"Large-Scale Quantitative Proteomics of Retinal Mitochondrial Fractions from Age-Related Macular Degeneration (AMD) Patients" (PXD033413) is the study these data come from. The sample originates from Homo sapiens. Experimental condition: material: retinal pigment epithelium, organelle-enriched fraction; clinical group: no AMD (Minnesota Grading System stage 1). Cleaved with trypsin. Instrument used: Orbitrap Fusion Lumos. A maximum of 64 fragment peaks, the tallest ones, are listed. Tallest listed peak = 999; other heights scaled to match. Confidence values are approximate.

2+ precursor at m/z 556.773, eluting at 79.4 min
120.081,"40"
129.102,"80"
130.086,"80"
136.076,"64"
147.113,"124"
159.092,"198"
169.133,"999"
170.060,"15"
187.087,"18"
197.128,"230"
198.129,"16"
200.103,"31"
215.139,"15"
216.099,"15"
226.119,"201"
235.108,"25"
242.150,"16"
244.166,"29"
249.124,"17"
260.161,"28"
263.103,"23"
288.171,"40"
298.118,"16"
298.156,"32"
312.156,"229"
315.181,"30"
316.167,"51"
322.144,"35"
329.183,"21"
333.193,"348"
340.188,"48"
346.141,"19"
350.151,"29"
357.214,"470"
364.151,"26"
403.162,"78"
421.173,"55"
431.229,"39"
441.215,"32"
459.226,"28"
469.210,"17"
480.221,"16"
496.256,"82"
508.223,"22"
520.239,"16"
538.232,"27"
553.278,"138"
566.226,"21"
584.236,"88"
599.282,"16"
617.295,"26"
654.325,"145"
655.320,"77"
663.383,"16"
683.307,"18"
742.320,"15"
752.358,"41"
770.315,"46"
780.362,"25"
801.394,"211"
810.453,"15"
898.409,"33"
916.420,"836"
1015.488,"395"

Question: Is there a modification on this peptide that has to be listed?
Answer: Negative.

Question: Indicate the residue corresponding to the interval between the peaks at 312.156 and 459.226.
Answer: Gap: 147.070 | Match: phenylalanine (F) | Residue mass: 147.068

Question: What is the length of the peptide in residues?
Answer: Number of residues: 9.

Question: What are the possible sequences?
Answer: PVDFTGYWK [confident]

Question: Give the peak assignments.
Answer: 147.113 (y1), 333.193 (y2), 496.256 (y3), 553.278 (y4), 654.325 (y5), 801.394 (y6), 916.420 (y7), 1015.488 (y8), 197.128 (b2), 312.156 (b3), 459.226 (b4), 617.295 (b6), 780.362 (b7), 129.102 (y1-H2O), 130.086 (y1-NH3), 315.181 (y2-H2O), 316.167 (y2-NH3), 898.409 (y7-H2O), 441.215 (b4-H2O), 599.282 (b6-H2O), 169.133 (a2), 431.229 (a4), 752.358 (a7), 235.108 (internal DF-CO), 249.124 (internal FT), 263.103 (internal DF), 346.141 (internal DFT-H2O), 350.151 (internal YW), 364.151 (internal DFT), 421.173 (internal DFTG), 469.210 (internal FTGY), 508.223 (internal TGYW), 120.081 (imm F), 136.076 (imm Y), 159.092 (imm W)

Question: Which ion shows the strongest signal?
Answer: The peak at m/z 169.133 is the ion a2, which here means the first 2 residues (PV), charge 1+, minus CO.